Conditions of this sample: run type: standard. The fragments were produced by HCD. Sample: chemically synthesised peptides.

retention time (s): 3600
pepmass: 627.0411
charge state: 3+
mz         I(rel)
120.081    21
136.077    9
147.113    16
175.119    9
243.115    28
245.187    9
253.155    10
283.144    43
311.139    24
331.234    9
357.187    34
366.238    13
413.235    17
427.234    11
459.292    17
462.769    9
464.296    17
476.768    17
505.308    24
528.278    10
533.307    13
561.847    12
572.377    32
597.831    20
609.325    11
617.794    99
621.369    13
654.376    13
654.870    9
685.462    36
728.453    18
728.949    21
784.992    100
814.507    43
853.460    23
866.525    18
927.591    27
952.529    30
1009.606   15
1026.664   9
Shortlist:
1. FYLSRSVVLELLQALK 0.99
Mods: none
Molecular formula: C89H147N21O23
Calculated mass: 1878.0979 Da
Share of listed intensity explained: 66%
Neutral mass: 1878.101 Da
Residues the ladder does not order: S4-V7, A14-L15
Explained peaks:
y14++: 784.992
a2: 283.144
y7: 814.507
y6: 685.462
y5: 572.377
b8: 952.529
y8: 927.591
b2: 311.139
b7: 853.460
y13++ 13C: 728.949
F immonium: 120.081
b10++: 597.831
y13++: 728.453
y15++: 866.525
b8++: 476.768
y4: 459.292
y8++: 464.296
y1: 147.113
b9++: 533.307
b11++: 654.376
precursor-NH3+++: 621.369
b7++: 427.234
y9: 1026.664
y3: 331.234
Y immonium: 136.077